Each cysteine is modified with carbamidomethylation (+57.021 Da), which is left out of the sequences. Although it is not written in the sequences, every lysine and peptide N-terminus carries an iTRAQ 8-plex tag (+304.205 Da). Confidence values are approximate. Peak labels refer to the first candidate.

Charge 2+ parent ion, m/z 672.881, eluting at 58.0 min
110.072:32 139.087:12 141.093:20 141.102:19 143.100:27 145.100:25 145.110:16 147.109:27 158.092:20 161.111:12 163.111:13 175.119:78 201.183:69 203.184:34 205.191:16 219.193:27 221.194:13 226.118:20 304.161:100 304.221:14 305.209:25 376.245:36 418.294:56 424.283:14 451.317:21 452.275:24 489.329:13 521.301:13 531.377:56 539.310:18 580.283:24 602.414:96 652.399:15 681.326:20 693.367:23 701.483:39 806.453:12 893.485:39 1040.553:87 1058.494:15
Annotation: 158.092 y1-17 | 175.119 y1 | 424.283 a1 | 452.275 b1 | 521.301 b2-18 | 539.310 b2 | 580.283 y5 | 652.399 b3 | 693.367 y6 | 806.453 y7 | 893.485 y8
Rank 1: FSIIGFSNR
Assignment confidence: 0.99
Formula: C55[13C]7H97N16[15N]O16 | Matched intensity: 23% | Bond coverage: 5 of 8 | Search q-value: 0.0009 | Protein match: Inter-alpha-trypsin inhibitor heavy chain H5 (ITIH5, Q86UX2) | Protein positions: 331-339 | Precursor neutral mass: 1343.747 Da | Order not shown by the fragments: G5-N8

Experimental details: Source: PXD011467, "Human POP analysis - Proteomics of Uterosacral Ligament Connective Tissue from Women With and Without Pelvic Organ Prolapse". This one is from Homo sapiens. Sample details: material: uterosacral ligament connective tissue. Digested with trypsin. MS/MS acquired on Q Exactive.